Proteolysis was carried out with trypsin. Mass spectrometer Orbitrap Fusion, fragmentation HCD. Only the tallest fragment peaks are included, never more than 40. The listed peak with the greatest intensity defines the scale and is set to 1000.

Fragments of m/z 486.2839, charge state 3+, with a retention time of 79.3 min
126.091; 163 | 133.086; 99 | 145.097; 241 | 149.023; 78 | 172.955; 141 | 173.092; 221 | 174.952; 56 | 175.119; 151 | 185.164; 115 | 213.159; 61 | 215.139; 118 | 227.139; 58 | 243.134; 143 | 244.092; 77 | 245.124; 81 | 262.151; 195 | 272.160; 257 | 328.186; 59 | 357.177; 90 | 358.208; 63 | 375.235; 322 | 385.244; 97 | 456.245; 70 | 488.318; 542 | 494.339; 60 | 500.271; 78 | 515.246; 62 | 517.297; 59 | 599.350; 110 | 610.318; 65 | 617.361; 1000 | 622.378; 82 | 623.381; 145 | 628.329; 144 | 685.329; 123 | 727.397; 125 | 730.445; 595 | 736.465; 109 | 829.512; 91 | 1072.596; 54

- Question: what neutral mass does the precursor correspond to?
  Neutral mass: 1455.830 Da; formula: (m/z − 1.00728) × 3.

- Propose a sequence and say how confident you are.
  TAVIDQVIEILSR [0.99]

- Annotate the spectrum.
  617.361 (y5) | 730.445 (y6) | 488.318 (y4) | 375.235 (y3) | 272.160 (b3) | 145.097 (a2) | 173.092 (b2) | 262.151 (y2) | 175.119 (y1) | 628.329 (b6) | 243.134 (IE internal) | 727.397 (b7) | 215.139 (IE-CO internal) | 185.164 (VI-CO internal) | 599.350 (y5-H2O) | 385.244 (b4) | 829.512 (y7) | 357.177 (IDQ internal) | 245.124 (y2-NH3) | 500.271 (b5) | 244.092 (DQ internal) | 456.245 (VIDQ internal) | 610.318 (b6-H2O) | 358.208 (y3-NH3) | 213.159 (VI internal) | 328.186 (VID internal) | 1072.596 (y9)

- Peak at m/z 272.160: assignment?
  Assignment for m/z 272.160: b3, i.e. the first 3 residues (TAV), charge 1+.

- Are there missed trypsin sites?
  There are none.

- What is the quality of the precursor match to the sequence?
  The calculated value is m/z 486.2838, and the resulting error is +0.1 ppm.

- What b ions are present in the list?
  b2, b3, b4, b5, b6 and b7.